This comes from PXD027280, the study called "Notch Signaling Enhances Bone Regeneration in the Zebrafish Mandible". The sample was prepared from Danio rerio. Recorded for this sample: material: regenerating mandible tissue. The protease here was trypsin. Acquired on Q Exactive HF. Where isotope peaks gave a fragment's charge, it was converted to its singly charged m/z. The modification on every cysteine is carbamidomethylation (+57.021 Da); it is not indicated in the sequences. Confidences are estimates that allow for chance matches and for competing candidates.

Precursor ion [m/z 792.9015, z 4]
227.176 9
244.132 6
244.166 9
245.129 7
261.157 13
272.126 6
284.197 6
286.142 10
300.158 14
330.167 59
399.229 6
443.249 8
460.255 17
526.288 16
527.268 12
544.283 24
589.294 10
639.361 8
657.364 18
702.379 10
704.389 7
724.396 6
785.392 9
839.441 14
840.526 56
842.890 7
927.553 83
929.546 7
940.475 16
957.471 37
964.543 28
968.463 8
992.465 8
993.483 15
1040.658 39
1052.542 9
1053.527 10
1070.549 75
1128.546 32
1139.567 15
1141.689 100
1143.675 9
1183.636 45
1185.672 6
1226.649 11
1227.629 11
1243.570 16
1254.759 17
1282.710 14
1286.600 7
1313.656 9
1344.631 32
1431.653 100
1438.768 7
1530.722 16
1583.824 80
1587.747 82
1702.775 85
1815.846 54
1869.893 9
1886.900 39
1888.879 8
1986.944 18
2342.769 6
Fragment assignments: [(261.157, "y2 +NK"), (460.255, "y4 +AQ"), (589.294, "y5 +E"), (702.379, "y6 +L"), (839.441, "y7 +H"), (940.475, "y8 +T"), (1128.546, "y10 +GM"), (1243.570, "y11 +D"), (1344.631, "y12 +T"), (1431.653, "y13 +S"), (1530.722, "y14 +V"), (1587.747, "y15 +G"), (1702.775, "y16 +D"), (1815.846, "y17 +I"), (1886.900, "y18 +A"), (993.483, "y19 2+ +V"), (544.283, "b6"), (657.364, "b7 +I"), (957.471, "b10 +QGD"), (1070.549, "b11 +I"), (1183.636, "b12 +I"), (1282.710, "b13 +V"), (244.132, "y2-NH3"), (286.142, "y5-H2O 2+"), (527.268, "y9-H2O 2+"), (842.890, "y16-H2O 2+"), (1869.893, "y18-NH3"), (1052.542, "b11-H2O"), (1053.527, "b11-NH3"), (227.176, "int LI"), (272.126, "int DGV"), (284.197, "int IVA"), (300.158, "int AID")]
Assignment: AASSNLIQGDIIVAIDGVSTDGMTHLEAQNK [0.99]
Calculated monoisotopic mass: 3167.5769 Da
Precursor mass error: +0.0 ppm
Matched intensity: 56%
Cleavages seen: 20 of 30
Organism: Danio rerio
Observed mass: 3167.577 Da
Residues whose order the peaks leave open: A1-L6, Q8-D10, G22-M23, A28-Q29, N30-K31